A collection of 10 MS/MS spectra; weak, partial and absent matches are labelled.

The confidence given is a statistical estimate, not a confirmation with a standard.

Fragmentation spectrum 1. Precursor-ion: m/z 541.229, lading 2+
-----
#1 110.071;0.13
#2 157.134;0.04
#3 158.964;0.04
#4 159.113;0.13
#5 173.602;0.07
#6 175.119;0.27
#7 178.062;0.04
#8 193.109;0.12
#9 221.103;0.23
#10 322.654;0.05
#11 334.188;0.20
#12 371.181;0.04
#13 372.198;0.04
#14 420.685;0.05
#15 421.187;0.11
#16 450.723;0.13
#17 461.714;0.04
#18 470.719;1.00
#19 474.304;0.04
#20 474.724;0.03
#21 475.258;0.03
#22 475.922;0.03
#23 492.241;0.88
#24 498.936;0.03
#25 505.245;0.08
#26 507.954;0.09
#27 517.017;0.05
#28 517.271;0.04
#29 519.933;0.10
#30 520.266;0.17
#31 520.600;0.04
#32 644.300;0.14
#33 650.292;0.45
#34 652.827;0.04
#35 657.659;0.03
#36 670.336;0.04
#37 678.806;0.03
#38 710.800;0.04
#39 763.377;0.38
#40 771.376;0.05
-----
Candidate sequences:
  T[Phospho]HLGTGMER (99%)
Calculated mass: 1080.4423 Da
Explained intensity: 32%
Matched peaks:
-----
#1 110.071;0.13 [immonium H]
#2 157.134;0.04 [?]
#3 158.964;0.04 [?]
#4 159.113;0.13 [?]
#5 173.602;0.07 [?]
#6 175.119;0.27 [y1]
#7 178.062;0.04 [?]
#8 193.109;0.12 [?]
#9 221.103;0.23 [b2-98]
#10 322.654;0.05 [?]
#11 334.188;0.20 [b3-98]
#12 371.181;0.04 [?]
#13 372.198;0.04 [?]
#14 420.685;0.05 [?]
#15 421.187;0.11 [?]
#16 450.723;0.13 [y8^2]
#17 461.714;0.04 [?]
#18 470.719;1.00 [?]
#19 474.304;0.04 [?]
#20 474.724;0.03 [?]
#21 475.258;0.03 [?]
#22 475.922;0.03 [?]
#23 492.241;0.88 [?]
#24 498.936;0.03 [?]
#25 505.245;0.08 [?]
#26 507.954;0.09 [?]
#27 517.017;0.05 [?]
#28 517.271;0.04 [?]
#29 519.933;0.10 [?]
#30 520.266;0.17 [?]
#31 520.600;0.04 [?]
#32 644.300;0.14 [?]
#33 650.292;0.45 [y6]
#34 652.827;0.04 [?]
#35 657.659;0.03 [?]
#36 670.336;0.04 [?]
#37 678.806;0.03 [?]
#38 710.800;0.04 [?]
#39 763.377;0.38 [y7]
#40 771.376;0.05 [?]
-----

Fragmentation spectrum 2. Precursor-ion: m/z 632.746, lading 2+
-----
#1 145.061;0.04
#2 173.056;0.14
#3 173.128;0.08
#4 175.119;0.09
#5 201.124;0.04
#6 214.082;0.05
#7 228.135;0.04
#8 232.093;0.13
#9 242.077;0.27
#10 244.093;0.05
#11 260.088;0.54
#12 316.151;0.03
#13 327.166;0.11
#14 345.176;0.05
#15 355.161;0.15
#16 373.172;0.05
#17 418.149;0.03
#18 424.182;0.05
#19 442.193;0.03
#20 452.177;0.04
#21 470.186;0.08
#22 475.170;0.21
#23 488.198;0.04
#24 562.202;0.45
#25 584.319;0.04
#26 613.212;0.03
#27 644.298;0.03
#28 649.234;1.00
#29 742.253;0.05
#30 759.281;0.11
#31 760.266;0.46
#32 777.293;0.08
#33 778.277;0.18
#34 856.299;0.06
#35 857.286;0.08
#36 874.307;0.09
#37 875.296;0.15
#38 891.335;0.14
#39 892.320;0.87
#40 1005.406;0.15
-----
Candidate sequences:
  DGSLN[Deamidated]QSSGY[Phospho]R (90%)
  DGSLNQ[Deamidated]SSGY[Phospho]R (10%)
Calculated mass: 1263.4769 Da
Explained intensity: 85%
Matched peaks (best match):
-----
#1 145.061;0.04 [a2]
#2 173.056;0.14 [b2]
#3 173.128;0.08 [internal SL-28]
#4 175.119;0.09 [y1]
#5 201.124;0.04 [internal SL]
#6 214.082;0.05 [?]
#7 228.135;0.04 [?]
#8 232.093;0.13 [a3]
#9 242.077;0.27 [b3-18]
#10 244.093;0.05 [internal N[Deamidated]Q]
#11 260.088;0.54 [b3]
#12 316.151;0.03 [internal SLN[Deamidated]]
#13 327.166;0.11 [?]
#14 345.176;0.05 [a4]
#15 355.161;0.15 [b4-18]
#16 373.172;0.05 [b4]
#17 418.149;0.03 [y2]
#18 424.182;0.05 [?]
#19 442.193;0.03 [?]
#20 452.177;0.04 [?]
#21 470.186;0.08 [b5-18]
#22 475.170;0.21 [y3]
#23 488.198;0.04 [b5]
#24 562.202;0.45 [y4]
#25 584.319;0.04 [?]
#26 613.212;0.03 [?]
#27 644.298;0.03 [?]
#28 649.234;1.00 [y5]
#29 742.253;0.05 [?]
#30 759.281;0.11 [y6-18]
#31 760.266;0.46 [y6-17]
#32 777.293;0.08 [y6]
#33 778.277;0.18 [?]
#34 856.299;0.06 [?]
#35 857.286;0.08 [?]
#36 874.307;0.09 [y7-18]
#37 875.296;0.15 [y7-17]
#38 891.335;0.14 [?]
#39 892.320;0.87 [y7]
#40 1005.406;0.15 [y8]
-----

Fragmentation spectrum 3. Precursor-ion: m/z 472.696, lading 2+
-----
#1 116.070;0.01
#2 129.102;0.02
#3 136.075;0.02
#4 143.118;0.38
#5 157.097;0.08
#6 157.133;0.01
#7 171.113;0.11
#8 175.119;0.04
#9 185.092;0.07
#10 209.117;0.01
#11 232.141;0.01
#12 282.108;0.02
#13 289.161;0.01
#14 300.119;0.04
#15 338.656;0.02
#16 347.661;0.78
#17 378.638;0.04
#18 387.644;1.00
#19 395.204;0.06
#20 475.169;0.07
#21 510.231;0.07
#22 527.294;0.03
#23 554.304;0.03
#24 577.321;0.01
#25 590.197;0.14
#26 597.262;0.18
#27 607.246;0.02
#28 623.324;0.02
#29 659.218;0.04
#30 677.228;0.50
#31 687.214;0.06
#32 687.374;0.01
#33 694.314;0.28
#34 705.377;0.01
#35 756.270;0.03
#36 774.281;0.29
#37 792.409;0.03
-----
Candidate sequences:
  GLPSDY[Phospho]GR (98%)
Calculated mass: 943.3801 Da
Explained intensity: 63%
Matched peaks:
-----
#1 116.070;0.01 [?]
#2 129.102;0.02 [?]
#3 136.075;0.02 [immonium Y]
#4 143.118;0.38 [a2]
#5 157.097;0.08 [internal PS-28]
#6 157.133;0.01 [?]
#7 171.113;0.11 [b2]
#8 175.119;0.04 [y1]
#9 185.092;0.07 [internal PS]
#10 209.117;0.01 [?]
#11 232.141;0.01 [y2]
#12 282.108;0.02 [internal PSD-18]
#13 289.161;0.01 [?]
#14 300.119;0.04 [internal PSD]
#15 338.656;0.02 [?]
#16 347.661;0.78 [?]
#17 378.638;0.04 [y6-18^2]
#18 387.644;1.00 [y6^2]
#19 395.204;0.06 [?]
#20 475.169;0.07 [y3]
#21 510.231;0.07 [?]
#22 527.294;0.03 [?]
#23 554.304;0.03 [?]
#24 577.321;0.01 [?]
#25 590.197;0.14 [y4]
#26 597.262;0.18 [?]
#27 607.246;0.02 [?]
#28 623.324;0.02 [?]
#29 659.218;0.04 [y5-18]
#30 677.228;0.50 [y5]
#31 687.214;0.06 [?]
#32 687.374;0.01 [?]
#33 694.314;0.28 [?]
#34 705.377;0.01 [?]
#35 756.270;0.03 [y6-18]
#36 774.281;0.29 [y6]
#37 792.409;0.03 [?]
-----

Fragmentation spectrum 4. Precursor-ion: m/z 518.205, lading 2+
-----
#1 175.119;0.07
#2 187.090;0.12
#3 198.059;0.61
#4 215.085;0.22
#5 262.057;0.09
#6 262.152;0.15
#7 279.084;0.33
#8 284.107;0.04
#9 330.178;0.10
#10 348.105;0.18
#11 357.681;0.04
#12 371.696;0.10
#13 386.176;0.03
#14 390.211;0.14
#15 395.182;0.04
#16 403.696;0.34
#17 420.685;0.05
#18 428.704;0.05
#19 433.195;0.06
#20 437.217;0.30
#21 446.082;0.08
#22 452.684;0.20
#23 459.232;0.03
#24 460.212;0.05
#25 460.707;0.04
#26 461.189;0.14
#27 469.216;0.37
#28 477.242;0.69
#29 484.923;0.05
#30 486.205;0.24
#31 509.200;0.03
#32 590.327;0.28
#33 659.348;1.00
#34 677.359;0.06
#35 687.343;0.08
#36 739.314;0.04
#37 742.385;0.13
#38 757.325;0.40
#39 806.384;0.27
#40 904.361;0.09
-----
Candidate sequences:
  MM[Oxidation]S[Phospho]LSQSR (99%)
Calculated mass: 1034.3926 Da
Explained intensity: 75%
Matched peaks:
-----
#1 175.119;0.07 [y1]
#2 187.090;0.12 [?]
#3 198.059;0.61 [?]
#4 215.085;0.22 [b2-64]
#5 262.057;0.09 [?]
#6 262.152;0.15 [y2]
#7 279.084;0.33 [b2]
#8 284.107;0.04 [?]
#9 330.178;0.10 [y6-98^2]
#10 348.105;0.18 [b3-98]
#11 357.681;0.04 [?]
#12 371.696;0.10 [?]
#13 386.176;0.03 [?]
#14 390.211;0.14 [y3]
#15 395.182;0.04 [?]
#16 403.696;0.34 [y7-98^2]
#17 420.685;0.05 [y7-64^2]
#18 428.704;0.05 [?]
#19 433.195;0.06 [?]
#20 437.217;0.30 [?]
#21 446.082;0.08 [b3]
#22 452.684;0.20 [y7^2]
#23 459.232;0.03 [y4-18]
#24 460.212;0.05 [y4-17]
#25 460.707;0.04 [?]
#26 461.189;0.14 [b4-98]
#27 469.216;0.37 [p-98^2]
#28 477.242;0.69 [y4]
#29 484.923;0.05 [?]
#30 486.205;0.24 [p-64^2]
#31 509.200;0.03 [p-18^2]
#32 590.327;0.28 [y5]
#33 659.348;1.00 [y6-98]
#34 677.359;0.06 [?]
#35 687.343;0.08 [?]
#36 739.314;0.04 [y6-18]
#37 742.385;0.13 [?]
#38 757.325;0.40 [y6]
#39 806.384;0.27 [y7-98]
#40 904.361;0.09 [y7]
-----

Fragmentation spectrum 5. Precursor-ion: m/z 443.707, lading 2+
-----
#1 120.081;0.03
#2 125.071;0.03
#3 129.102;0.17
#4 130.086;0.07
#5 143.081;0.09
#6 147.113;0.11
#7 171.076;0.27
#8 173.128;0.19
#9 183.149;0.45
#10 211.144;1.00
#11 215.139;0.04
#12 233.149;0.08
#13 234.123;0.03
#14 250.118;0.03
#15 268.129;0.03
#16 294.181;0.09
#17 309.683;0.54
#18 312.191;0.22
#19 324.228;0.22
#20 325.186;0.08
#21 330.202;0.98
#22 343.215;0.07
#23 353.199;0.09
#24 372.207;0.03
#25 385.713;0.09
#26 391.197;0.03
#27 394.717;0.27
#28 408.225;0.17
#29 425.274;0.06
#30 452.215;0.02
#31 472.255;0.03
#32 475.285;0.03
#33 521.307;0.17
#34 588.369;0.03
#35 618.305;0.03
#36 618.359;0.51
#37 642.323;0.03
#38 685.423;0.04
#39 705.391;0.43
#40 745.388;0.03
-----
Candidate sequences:
  T[Phospho]SPLNFK (80%)
  TS[Phospho]PLNFK (20%)
Matched peaks (best match):
-----
#1 120.081;0.03 [immonium F]
#2 125.071;0.03 [?]
#3 129.102;0.17 [y1-18]
#4 130.086;0.07 [y1-17]
#5 143.081;0.09 [?]
#6 147.113;0.11 [y1]
#7 171.076;0.27 [b2-98]
#8 173.128;0.19 [?]
#9 183.149;0.45 [internal PL-28]
#10 211.144;1.00 [internal PL]
#11 215.139;0.04 [?]
#12 233.149;0.08 [?]
#13 234.123;0.03 [?]
#14 250.118;0.03 [?]
#15 268.129;0.03 [b3-98]
#16 294.181;0.09 [y2]
#17 309.683;0.54 [y5^2]
#18 312.191;0.22 [?]
#19 324.228;0.22 [?]
#20 325.186;0.08 [internal PLN]
#21 330.202;0.98 [?]
#22 343.215;0.07 [?]
#23 353.199;0.09 [y6^2]
#24 372.207;0.03 [?]
#25 385.713;0.09 [?]
#26 391.197;0.03 [y3-17]
#27 394.717;0.27 [p-98^2]
#28 408.225;0.17 [y3]
#29 425.274;0.06 [?]
#30 452.215;0.02 [?]
#31 472.255;0.03 [internal PLNF]
#32 475.285;0.03 [?]
#33 521.307;0.17 [y4]
#34 588.369;0.03 [?]
#35 618.305;0.03 [?]
#36 618.359;0.51 [y5]
#37 642.323;0.03 [b6-98]
#38 685.423;0.04 [?]
#39 705.391;0.43 [y6]
#40 745.388;0.03 [?]
-----

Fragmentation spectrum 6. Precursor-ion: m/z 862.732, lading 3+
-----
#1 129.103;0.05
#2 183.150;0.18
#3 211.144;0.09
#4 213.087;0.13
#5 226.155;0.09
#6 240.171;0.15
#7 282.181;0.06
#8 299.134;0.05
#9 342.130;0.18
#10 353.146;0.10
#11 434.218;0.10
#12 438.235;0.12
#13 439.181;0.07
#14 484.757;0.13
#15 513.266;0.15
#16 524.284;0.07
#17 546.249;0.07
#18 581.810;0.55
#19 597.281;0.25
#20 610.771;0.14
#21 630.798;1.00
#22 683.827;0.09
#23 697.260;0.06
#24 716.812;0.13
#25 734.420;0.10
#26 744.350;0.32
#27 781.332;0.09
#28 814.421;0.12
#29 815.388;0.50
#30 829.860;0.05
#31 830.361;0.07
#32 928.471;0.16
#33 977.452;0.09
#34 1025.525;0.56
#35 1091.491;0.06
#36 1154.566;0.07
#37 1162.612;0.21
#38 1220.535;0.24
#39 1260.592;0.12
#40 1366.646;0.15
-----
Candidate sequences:
  PKPSNPIY[Phospho]NEPDEPIAFYAMGR (99%)
Calculated mass: 2585.1662 Da
Explained intensity: 63%
Matched peaks:
-----
#1 129.103;0.05 [?]
#2 183.150;0.18 [internal PI-28]
#3 211.144;0.09 [internal PI]
#4 213.087;0.13 [internal PD]
#5 226.155;0.09 [b2]
#6 240.171;0.15 [?]
#7 282.181;0.06 [internal PIA]
#8 299.134;0.05 [internal PSN]
#9 342.130;0.18 [internal EPD]
#10 353.146;0.10 [?]
#11 434.218;0.10 [y4]
#12 438.235;0.12 [?]
#13 439.181;0.07 [internal PDEP]
#14 484.757;0.13 [?]
#15 513.266;0.15 [y9^2]
#16 524.284;0.07 [b5]
#17 546.249;0.07 [b9^2]
#18 581.810;0.55 [?]
#19 597.281;0.25 [y5]
#20 610.771;0.14 [b10^2]
#21 630.798;1.00 [?]
#22 683.827;0.09 [y12^2]
#23 697.260;0.06 [internal PIY[Phospho]NE]
#24 716.812;0.13 [b12^2]
#25 734.420;0.10 [b7]
#26 744.350;0.32 [y6]
#27 781.332;0.09 [b13^2]
#28 814.421;0.12 [?]
#29 815.388;0.50 [y7]
#30 829.860;0.05 [b14^2]
#31 830.361;0.07 [b14^2+i]
#32 928.471;0.16 [y8]
#33 977.452;0.09 [b8]
#34 1025.525;0.56 [y9]
#35 1091.491;0.06 [b9]
#36 1154.566;0.07 [y10]
#37 1162.612;0.21 [?]
#38 1220.535;0.24 [b10]
#39 1260.592;0.12 [?]
#40 1366.646;0.15 [y12]
-----

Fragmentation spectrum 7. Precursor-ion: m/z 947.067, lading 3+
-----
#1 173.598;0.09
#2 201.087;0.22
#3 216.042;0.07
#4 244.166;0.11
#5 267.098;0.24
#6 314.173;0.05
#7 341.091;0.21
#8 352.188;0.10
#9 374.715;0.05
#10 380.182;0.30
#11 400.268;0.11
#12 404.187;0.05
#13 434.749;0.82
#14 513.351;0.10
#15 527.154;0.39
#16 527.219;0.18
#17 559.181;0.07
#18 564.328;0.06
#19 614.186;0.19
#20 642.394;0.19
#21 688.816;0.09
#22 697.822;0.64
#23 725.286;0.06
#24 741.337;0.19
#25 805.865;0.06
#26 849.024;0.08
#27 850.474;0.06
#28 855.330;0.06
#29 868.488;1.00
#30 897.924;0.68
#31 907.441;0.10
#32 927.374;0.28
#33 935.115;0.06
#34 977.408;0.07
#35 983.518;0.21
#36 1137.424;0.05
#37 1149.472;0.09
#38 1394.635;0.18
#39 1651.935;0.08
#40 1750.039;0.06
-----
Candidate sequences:
  EALPMDTEVY[Phospho]ESPY[Phospho]ADPEEIRPK (95%)
Calculated mass: 2838.1748 Da
Explained intensity: 67%
Matched peaks:
-----
#1 173.598;0.09 [?]
#2 201.087;0.22 [b2]
#3 216.042;0.07 [immonium Y(ph)]
#4 244.166;0.11 [y2]
#5 267.098;0.24 [?]
#6 314.173;0.05 [b3]
#7 341.091;0.21 [internal PY[Phospho]]
#8 352.188;0.10 [?]
#9 374.715;0.05 [?]
#10 380.182;0.30 [?]
#11 400.268;0.11 [y3]
#12 404.187;0.05 [?]
#13 434.749;0.82 [y7^2]
#14 513.351;0.10 [y4]
#15 527.154;0.39 [internal PY[Phospho]AD]
#16 527.219;0.18 [?]
#17 559.181;0.07 [internal VY[Phospho]ES]
#18 564.328;0.06 [?]
#19 614.186;0.19 [?]
#20 642.394;0.19 [y5]
#21 688.816;0.09 [y11-18^2]
#22 697.822;0.64 [y11^2]
#23 725.286;0.06 [?]
#24 741.337;0.19 [y12^2]
#25 805.865;0.06 [y13^2]
#26 849.024;0.08 [?]
#27 850.474;0.06 [y7-18]
#28 855.330;0.06 [?]
#29 868.488;1.00 [y7]
#30 897.924;0.68 [?]
#31 907.441;0.10 [?]
#32 927.374;0.28 [y14^2]
#33 935.115;0.06 [?]
#34 977.408;0.07 [?]
#35 983.518;0.21 [y8]
#36 1137.424;0.05 [?]
#37 1149.472;0.09 [y18^2]
#38 1394.635;0.18 [y11]
#39 1651.935;0.08 [?]
#40 1750.039;0.06 [?]
-----

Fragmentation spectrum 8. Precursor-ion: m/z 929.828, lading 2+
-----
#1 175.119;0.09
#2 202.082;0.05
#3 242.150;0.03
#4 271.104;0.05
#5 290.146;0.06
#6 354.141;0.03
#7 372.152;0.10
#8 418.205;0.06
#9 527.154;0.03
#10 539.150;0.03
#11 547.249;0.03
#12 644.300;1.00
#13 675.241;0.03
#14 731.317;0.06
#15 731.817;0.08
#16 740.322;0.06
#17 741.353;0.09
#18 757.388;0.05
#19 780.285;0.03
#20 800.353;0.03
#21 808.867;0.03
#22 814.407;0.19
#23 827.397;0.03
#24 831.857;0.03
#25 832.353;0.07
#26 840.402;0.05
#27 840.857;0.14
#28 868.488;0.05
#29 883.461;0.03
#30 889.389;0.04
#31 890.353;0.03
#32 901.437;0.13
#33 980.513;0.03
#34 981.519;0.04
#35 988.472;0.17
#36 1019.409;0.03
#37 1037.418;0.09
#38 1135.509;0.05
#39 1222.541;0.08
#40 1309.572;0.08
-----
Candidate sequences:
  SNS[Phospho]T[Phospho]SSM[Oxidation]SSGLPEQDR (40%)
  SNS[Phospho]TS[Phospho]SM[Oxidation]SSGLPEQDR (30%)
  SNST[Phospho]S[Phospho]SM[Oxidation]SSGLPEQDR (10%)
  S[Phospho]NST[Phospho]SSM[Oxidation]SSGLPEQDR (5%)
Matched peaks (best match):
-----
#1 175.119;0.09 [y1]
#2 202.082;0.05 [b2]
#3 242.150;0.03 [?]
#4 271.104;0.05 [b3-98]
#5 290.146;0.06 [y2]
#6 354.141;0.03 [?]
#7 372.152;0.10 [?]
#8 418.205;0.06 [y3]
#9 527.154;0.03 [?]
#10 539.150;0.03 [b5-98]
#11 547.249;0.03 [y4]
#12 644.300;1.00 [y5]
#13 675.241;0.03 [?]
#14 731.317;0.06 [?]
#15 731.817;0.08 [?]
#16 740.322;0.06 [?]
#17 741.353;0.09 [?]
#18 757.388;0.05 [y6]
#19 780.285;0.03 [?]
#20 800.353;0.03 [?]
#21 808.867;0.03 [?]
#22 814.407;0.19 [y7]
#23 827.397;0.03 [?]
#24 831.857;0.03 [?]
#25 832.353;0.07 [?]
#26 840.402;0.05 [?]
#27 840.857;0.14 [?]
#28 868.488;0.05 [?]
#29 883.461;0.03 [?]
#30 889.389;0.04 [?]
#31 890.353;0.03 [?]
#32 901.437;0.13 [y8]
#33 980.513;0.03 [?]
#34 981.519;0.04 [?]
#35 988.472;0.17 [y9]
#36 1019.409;0.03 [?]
#37 1037.418;0.09 [?]
#38 1135.509;0.05 [y10]
#39 1222.541;0.08 [y11]
#40 1309.572;0.08 [y12]
-----

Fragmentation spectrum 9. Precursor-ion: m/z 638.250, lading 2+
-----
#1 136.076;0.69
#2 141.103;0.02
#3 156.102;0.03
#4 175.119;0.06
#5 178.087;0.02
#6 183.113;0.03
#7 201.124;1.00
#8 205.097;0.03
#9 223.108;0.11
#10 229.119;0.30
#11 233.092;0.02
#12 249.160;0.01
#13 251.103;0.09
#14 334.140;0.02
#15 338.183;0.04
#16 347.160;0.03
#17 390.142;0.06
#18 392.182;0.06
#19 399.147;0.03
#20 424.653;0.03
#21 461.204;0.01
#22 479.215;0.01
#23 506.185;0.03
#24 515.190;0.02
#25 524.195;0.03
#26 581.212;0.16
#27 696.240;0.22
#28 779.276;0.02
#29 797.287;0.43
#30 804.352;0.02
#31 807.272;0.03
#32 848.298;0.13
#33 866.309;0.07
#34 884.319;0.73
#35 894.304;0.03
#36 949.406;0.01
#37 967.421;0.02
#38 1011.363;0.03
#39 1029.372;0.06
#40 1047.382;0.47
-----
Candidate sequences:
  DIYSTDY[Phospho]YR (90%)
  DIYSTDYY[Phospho]R (5%)
Calculated mass: 1274.4856 Da
Explained intensity: 90%
Matched peaks (best match):
-----
#1 136.076;0.69 [immonium Y]
#2 141.103;0.02 [?]
#3 156.102;0.03 [?]
#4 175.119;0.06 [y1]
#5 178.087;0.02 [?]
#6 183.113;0.03 [?]
#7 201.124;1.00 [a2]
#8 205.097;0.03 [?]
#9 223.108;0.11 [internal YS-28]
#10 229.119;0.30 [b2]
#11 233.092;0.02 [internal YS-18]
#12 249.160;0.01 [?]
#13 251.103;0.09 [internal YS]
#14 334.140;0.02 [?]
#15 338.183;0.04 [y2]
#16 347.160;0.03 [?]
#17 390.142;0.06 [y5-18^2]
#18 392.182;0.06 [b3]
#19 399.147;0.03 [y5^2]
#20 424.653;0.03 [?]
#21 461.204;0.01 [b4-18]
#22 479.215;0.01 [b4]
#23 506.185;0.03 [?]
#24 515.190;0.02 [y7-18^2]
#25 524.195;0.03 [y7^2]
#26 581.212;0.16 [y3]
#27 696.240;0.22 [y4]
#28 779.276;0.02 [y5-18]
#29 797.287;0.43 [y5]
#30 804.352;0.02 [?]
#31 807.272;0.03 [?]
#32 848.298;0.13 [?]
#33 866.309;0.07 [y6-18]
#34 884.319;0.73 [y6]
#35 894.304;0.03 [?]
#36 949.406;0.01 [?]
#37 967.421;0.02 [?]
#38 1011.363;0.03 [?]
#39 1029.372;0.06 [y7-18]
#40 1047.382;0.47 [y7]
-----

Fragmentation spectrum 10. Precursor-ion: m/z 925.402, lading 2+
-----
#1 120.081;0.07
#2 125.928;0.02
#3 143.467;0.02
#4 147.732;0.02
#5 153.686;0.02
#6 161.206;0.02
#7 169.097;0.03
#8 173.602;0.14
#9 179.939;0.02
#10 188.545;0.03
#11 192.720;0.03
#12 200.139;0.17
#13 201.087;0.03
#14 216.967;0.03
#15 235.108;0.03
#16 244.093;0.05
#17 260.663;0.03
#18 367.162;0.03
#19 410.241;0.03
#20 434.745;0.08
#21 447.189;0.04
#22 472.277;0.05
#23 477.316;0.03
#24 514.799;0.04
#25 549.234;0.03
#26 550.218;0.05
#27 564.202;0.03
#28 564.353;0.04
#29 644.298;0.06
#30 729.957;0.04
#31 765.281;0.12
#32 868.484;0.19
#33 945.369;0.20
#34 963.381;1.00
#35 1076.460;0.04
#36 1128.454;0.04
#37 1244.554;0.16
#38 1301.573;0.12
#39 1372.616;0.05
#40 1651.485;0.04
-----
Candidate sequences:
  FSDQAGPAIPTSNSY[Phospho]SK (99%)
Calculated mass: 1848.7931 Da
Explained intensity: 59%
Matched peaks:
-----
#1 120.081;0.07 [immonium F]
#2 125.928;0.02 [?]
#3 143.467;0.02 [?]
#4 147.732;0.02 [?]
#5 153.686;0.02 [?]
#6 161.206;0.02 [?]
#7 169.097;0.03 [internal PA]
#8 173.602;0.14 [?]
#9 179.939;0.02 [?]
#10 188.545;0.03 [?]
#11 192.720;0.03 [?]
#12 200.139;0.17 [?]
#13 201.087;0.03 [?]
#14 216.967;0.03 [?]
#15 235.108;0.03 [b2]
#16 244.093;0.05 [internal DQ]
#17 260.663;0.03 [?]
#18 367.162;0.03 [?]
#19 410.241;0.03 [?]
#20 434.745;0.08 [?]
#21 447.189;0.04 [?]
#22 472.277;0.05 [?]
#23 477.316;0.03 [?]
#24 514.799;0.04 [?]
#25 549.234;0.03 [b5]
#26 550.218;0.05 [?]
#27 564.202;0.03 [y4]
#28 564.353;0.04 [?]
#29 644.298;0.06 [?]
#30 729.957;0.04 [?]
#31 765.281;0.12 [y6]
#32 868.484;0.19 [?]
#33 945.369;0.20 [y8-18]
#34 963.381;1.00 [y8]
#35 1076.460;0.04 [y9]
#36 1128.454;0.04 [?]
#37 1244.554;0.16 [y11]
#38 1301.573;0.12 [y12]
#39 1372.616;0.05 [y13]
#40 1651.485;0.04 [?]
-----

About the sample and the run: Reanalysis of public phosphoproteomics data to estimate false localisation rate of phosphosites using a non-modifiable decoy amino acid (alanine, leucine, glycine, glutamate, aspartate, proline). These runs are a synthetic phosphopeptide library dataset with known phosphosites, used as an answer key to compare decoy-based, model-based and answer-key FLR estimates across search pipelines. Origin: chemical peptide synthesis.